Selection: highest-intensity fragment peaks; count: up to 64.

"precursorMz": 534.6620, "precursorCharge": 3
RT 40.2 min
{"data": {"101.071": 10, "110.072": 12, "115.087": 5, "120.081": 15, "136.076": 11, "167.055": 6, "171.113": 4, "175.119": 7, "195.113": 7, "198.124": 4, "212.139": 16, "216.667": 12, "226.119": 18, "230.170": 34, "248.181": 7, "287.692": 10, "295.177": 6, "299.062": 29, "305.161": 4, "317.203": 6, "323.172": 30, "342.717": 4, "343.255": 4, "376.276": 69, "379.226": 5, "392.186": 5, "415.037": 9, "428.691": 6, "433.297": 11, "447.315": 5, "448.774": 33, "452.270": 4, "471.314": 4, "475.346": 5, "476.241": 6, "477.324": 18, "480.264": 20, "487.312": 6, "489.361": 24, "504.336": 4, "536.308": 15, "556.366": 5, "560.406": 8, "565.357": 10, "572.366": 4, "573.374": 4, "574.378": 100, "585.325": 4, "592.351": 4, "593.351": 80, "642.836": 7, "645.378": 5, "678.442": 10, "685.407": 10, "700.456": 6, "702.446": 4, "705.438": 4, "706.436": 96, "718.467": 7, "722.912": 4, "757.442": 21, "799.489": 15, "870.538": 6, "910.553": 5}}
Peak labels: Q immonium (101.071), Y immonium (136.076), int. PP (195.113), int. PQ-CO (198.124), int. PQ (226.119), cleaved tag (230.170), y3++ (287.692), b1 (317.203), int. PPQ (323.172), y4-H2O++ (342.717), y1 (376.276), y6++ (448.774), a2 (452.270), y2 (477.324), b2 (480.264), y3-H2O (556.366), a3 (565.357), y3 (574.378), b3 (593.351), a4 (678.442), y4-NH3 (685.407), b4 (706.436), y5 (799.489)
Putative peptide: [+229.1629]-SYLLPPQPTK[+229.1629]
Confidence: high
Modified residues: a TMT 6/10/11-plex tag on the N-terminus and a TMT 6/10/11-plex tag on K10; Chemical formula: C70[13C]8H126N14[15N]2O19; Calculated monoisotopic mass: 1600.9594 Da; Backbone bonds with an ion: 8 of 9; Protein match: RCAN family member 3 (Rcan3, F7ENE7); Species: Rattus norvegicus; Neutral mass: 1600.964 Da; Order not shown by the fragments: P6-Q7

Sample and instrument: Species of origin: Rattus norvegicus. Recorded for this sample: material: adenohypophysis; multiplexed conditions: negative control and GnRH (gonadorelin) treated. The digesting enzyme was trypsin. Instrument: Q Exactive HF (fragmentation by HCD).